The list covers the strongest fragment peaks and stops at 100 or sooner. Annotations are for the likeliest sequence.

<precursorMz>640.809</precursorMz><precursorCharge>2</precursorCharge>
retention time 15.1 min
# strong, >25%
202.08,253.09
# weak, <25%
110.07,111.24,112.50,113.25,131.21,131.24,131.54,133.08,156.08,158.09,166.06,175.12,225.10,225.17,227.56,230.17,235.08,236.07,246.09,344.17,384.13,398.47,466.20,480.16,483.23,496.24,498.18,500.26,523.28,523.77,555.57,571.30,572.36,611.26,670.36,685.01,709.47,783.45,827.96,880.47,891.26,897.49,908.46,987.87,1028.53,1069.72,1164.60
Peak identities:
175.12 y1 +R
500.26 y4 +PNN
571.30 y5 +A
670.36 y6 +V
783.45 y7 +L
897.49 y8 +N
1028.53 y9 +M
253.09 b2 +DH
384.13 b3 +M
498.18 b4 +N
611.26 b5 +L
158.09 y1-NH3
483.23 y4-NH3
880.47 y8-NH3
235.08 b2-H2O
480.16 b4-H2O
225.10 a2
246.09 MN internal
110.07 imm(H)
Call: DHMNLVAPNNR - near certain
Modifications: none; Chemical formula: C52H85N19O17S; Calculated mass: 1279.6092 Da; Matched intensity: 56%; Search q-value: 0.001; Order not fixed by the main ion series: D1-H2, P8-N10

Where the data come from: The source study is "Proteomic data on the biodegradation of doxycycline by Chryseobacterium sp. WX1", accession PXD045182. The sample was taken from Chryseobacterium sp. P567. Conditions of this sample: strain: WX1; material: cells; time: 24 h; medium: doxycycline degradation medium. enzyme=trypsin. Fragmentation by HCD; spectra measured on Orbitrap Exploris 480.